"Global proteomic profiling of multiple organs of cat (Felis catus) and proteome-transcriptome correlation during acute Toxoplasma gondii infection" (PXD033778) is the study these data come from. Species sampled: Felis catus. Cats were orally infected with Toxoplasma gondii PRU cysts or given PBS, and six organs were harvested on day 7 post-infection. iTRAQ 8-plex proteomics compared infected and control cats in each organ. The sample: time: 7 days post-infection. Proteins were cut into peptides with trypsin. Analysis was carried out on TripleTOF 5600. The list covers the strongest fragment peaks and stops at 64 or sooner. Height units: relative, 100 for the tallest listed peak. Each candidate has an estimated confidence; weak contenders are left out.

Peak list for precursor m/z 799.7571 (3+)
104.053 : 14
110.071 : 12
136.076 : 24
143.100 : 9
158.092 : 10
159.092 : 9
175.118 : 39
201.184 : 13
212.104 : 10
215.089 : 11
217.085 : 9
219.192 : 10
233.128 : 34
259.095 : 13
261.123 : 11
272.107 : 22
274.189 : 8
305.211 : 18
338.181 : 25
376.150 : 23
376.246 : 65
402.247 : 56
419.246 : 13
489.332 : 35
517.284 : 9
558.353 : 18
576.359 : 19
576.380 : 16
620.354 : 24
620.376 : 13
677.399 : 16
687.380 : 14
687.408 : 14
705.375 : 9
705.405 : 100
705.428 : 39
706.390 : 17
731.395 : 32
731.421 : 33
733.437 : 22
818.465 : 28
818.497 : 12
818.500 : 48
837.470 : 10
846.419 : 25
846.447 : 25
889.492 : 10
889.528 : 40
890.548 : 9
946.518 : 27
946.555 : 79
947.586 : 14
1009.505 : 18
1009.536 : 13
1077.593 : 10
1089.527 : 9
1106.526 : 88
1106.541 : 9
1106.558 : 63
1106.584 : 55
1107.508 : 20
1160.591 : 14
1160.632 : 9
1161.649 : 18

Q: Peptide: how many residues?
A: Residue count: 19.

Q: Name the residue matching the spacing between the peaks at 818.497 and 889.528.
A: They sit 71.031 apart, and that matches alanine (A) (residue mass 71.037).

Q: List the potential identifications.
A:
1. [iTRAQ8plex]-ALSEIAGMTLPYDTLDQVR: very strong

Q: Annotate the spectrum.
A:
175.118 y1
274.189 y2
402.247 y3
731.395 y6
846.419 y7
1009.505 y8
1106.541 y9
376.246 b1
489.332 b2
576.359 b3
705.405 b4
818.497 b5
889.528 b6
946.555 b7
1077.593 b8
158.092 y1-NH3
1089.527 y9-NH3
558.353 b3-H2O
687.408 b4-H2O
1160.632 b9-H2O
233.128 int PY-CO
261.123 int PY
376.150 int PYD
104.053 immonium M
136.076 immonium Y
305.211 cleaved tag

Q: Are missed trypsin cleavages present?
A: None were missed.

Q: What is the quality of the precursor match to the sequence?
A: The mass error is -2.9 ppm, as the calculated m/z is 799.7594.

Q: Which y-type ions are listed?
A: y1, y2, y3, y6, y7, y8 and y9.

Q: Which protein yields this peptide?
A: NADH-ubiquinone oxidoreductase 75 kDa subunit, mitochondrial (NDUFS1, A0ABI7ZB33), residues 589 to 607.